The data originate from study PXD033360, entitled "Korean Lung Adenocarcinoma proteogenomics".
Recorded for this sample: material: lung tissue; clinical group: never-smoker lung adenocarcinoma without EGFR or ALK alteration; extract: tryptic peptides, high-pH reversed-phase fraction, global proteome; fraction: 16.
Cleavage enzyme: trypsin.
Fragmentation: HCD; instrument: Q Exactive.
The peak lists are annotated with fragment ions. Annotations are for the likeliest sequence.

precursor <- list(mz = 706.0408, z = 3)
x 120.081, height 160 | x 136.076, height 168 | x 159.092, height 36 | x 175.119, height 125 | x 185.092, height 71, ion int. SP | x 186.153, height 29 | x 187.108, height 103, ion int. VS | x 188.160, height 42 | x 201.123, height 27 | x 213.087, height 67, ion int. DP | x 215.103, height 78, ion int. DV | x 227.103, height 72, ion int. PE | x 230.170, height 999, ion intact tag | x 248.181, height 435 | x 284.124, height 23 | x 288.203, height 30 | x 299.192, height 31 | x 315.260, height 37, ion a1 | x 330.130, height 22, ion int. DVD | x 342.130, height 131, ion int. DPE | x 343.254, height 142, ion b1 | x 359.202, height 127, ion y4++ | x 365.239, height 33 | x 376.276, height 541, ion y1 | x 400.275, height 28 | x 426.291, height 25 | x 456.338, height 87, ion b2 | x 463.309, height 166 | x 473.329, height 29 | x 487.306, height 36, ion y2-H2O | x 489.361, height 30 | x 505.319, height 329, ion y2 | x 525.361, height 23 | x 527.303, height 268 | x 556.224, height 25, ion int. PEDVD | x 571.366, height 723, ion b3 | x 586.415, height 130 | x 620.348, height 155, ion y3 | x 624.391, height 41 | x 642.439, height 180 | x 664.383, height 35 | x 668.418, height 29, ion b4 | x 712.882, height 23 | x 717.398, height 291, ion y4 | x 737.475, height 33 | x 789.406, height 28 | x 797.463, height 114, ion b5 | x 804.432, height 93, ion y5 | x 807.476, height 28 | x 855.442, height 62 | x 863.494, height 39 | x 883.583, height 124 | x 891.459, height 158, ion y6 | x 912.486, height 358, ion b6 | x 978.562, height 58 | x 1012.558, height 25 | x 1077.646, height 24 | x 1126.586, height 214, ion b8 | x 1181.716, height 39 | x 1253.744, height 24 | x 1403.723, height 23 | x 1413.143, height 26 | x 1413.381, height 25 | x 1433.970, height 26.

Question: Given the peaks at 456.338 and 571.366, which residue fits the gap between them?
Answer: The gap amounts to 115.028; the matching residue is aspartate (D) at residue mass 115.027.

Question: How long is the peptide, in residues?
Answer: It has 15 residues.

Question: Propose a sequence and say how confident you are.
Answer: [TMT6plex]-LLDPEDVDVSSPDEK[TMT6plex]
Assignment confidence: firm

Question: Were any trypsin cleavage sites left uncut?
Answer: Missed cleavages: none.

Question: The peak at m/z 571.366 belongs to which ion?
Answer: m/z 571.366: b3, the first 3 residues (LLD), charge 1+.

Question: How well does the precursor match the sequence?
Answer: The error is +0.8 ppm, given a calculated m/z of 706.0402.

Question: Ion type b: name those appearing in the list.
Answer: b1, b2, b3, b4, b5, b6 and b8.